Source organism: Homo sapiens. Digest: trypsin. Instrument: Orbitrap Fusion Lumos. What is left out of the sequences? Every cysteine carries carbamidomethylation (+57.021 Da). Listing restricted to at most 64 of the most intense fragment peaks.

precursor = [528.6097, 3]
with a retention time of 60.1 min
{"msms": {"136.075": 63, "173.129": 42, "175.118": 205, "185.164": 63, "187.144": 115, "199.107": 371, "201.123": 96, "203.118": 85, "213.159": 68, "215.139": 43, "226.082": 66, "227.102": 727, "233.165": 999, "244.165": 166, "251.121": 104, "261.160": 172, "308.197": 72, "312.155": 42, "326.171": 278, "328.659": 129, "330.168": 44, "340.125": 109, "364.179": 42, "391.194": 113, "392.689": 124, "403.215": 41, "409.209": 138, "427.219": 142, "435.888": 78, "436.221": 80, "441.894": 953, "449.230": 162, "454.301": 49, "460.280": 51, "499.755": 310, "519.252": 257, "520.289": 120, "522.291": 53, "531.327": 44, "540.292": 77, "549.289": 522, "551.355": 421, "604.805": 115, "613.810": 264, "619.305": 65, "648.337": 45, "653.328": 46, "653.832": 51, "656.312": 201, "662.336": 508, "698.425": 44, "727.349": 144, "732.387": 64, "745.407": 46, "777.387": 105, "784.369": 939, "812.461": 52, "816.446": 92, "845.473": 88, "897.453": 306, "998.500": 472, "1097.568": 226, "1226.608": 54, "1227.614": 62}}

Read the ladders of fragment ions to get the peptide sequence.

The neutral mass is 1582.807 Da for the 3+ precursor at m/z 528.6097.

y ladder, starting at 19.018 for water plus a proton, read from the C-terminus:
y1 175.118: +156.100 = R
y3 391.194: +216.076 = a mass that would fit D + T, or E + S
y4 519.252: +128.058 = Q
y5 656.312: +137.060 = H
y6 727.349: +71.037 = A
y7 784.369: +57.020 = G
y8 897.453: +113.084 = L/I
y9 998.500: +101.047 = T
y10 1097.568: +99.068 = V
y11 1226.608: +129.040 = E
Interval from the last y ion to the full peptide (MH+): 357.21 = a stretch of undetermined residues

Together the steps give <357.21>EVTLGAHQ<216.076>R, with each open stretch written as its mass. I and L are not distinguished.

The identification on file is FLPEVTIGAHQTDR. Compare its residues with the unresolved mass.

Gap 357.21 -> FLP (357.205)
Gap 216.076 -> TD (216.075)
Calculated mass 1582.810 Da; observed 1582.807 Da.

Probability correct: 99%
Peak assignments: a2 at 233.165, y12³⁺ at 441.894, y7 at 784.369, int PE at 227.102, y10²⁺ at 549.289, y12²⁺ at 662.336, y9 at 998.500, int PE-CO at 199.107, y9²⁺ at 499.755, y8 at 897.453, int PEV at 326.171, y11²⁺ at 613.810, y4 at 519.252, y10 at 1097.568, y1 at 175.118, y5 at 656.312, b2 at 261.160, y8²⁺ at 449.230, y6 at 727.349, int PEVT at 427.219, y5²⁺ at 328.659, y7²⁺ at 392.689, int TI-CO at 187.144, y11-H2O²⁺ at 604.805, y3 at 391.194, int VT at 201.123, y11 13C at 1227.614, y11 at 1226.608, y12-H2O²⁺ 13C at 653.832, y12-H2O²⁺ at 653.328, int EVT at 330.168, int TI at 215.139, int EVT-H2O at 312.155, y6²⁺ at 364.179, int VT-CO at 173.129